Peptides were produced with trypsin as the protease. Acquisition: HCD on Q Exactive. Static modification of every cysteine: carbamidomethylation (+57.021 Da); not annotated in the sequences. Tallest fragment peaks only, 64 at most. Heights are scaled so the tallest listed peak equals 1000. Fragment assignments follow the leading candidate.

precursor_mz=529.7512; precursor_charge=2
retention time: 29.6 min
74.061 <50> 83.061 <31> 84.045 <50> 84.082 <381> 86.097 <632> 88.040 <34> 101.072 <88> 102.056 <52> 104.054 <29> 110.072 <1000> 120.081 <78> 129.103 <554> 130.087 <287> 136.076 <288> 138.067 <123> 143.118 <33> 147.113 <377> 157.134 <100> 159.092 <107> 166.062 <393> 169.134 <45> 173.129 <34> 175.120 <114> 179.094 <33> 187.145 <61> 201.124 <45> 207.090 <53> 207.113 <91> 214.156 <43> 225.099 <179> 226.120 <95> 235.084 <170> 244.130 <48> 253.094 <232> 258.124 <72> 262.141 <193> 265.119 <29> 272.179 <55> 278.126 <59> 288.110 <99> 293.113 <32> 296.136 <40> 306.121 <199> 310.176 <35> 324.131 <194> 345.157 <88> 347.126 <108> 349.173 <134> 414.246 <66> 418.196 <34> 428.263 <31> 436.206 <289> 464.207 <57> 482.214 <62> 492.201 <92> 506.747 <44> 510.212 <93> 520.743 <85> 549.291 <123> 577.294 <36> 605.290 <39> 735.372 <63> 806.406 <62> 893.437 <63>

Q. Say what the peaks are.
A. imm H = 110.072, imm L/I = 86.097, y1-H2O = 129.103, b1 = 166.062, imm K-NH3 = 84.082, y1 = 147.113, y4 = 436.206, y1-NH3 = 130.087, b2 = 253.094, b3-H2O = 306.121, b3 = 324.131, y2 = 262.141, a2 = 225.099, b2-H2O = 235.084, y3 = 349.173, a1 = 138.067, y5 = 549.291, imm W = 159.092, b4 = 510.212, b4-H2O = 492.201, internal SAW = 345.157, prec-H2O++ = 520.743, internal AW = 258.124, y6 = 735.372, y8 = 893.437, a4 = 482.214, y7 = 806.406, y2-H2O = 244.130, internal IS = 201.124, a3 = 296.136, b5-H2O = 605.290, internal IS-CO = 173.129, y4-H2O = 418.196, imm D = 88.040

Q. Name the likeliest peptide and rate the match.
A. [+27.9949]-HSAWISSDK (90%)

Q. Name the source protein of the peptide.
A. Nitrite oxidoreductase subunit A (narG, Q1PZD8, Kuenenia stuttgartiensis), residues 1020 to 1028.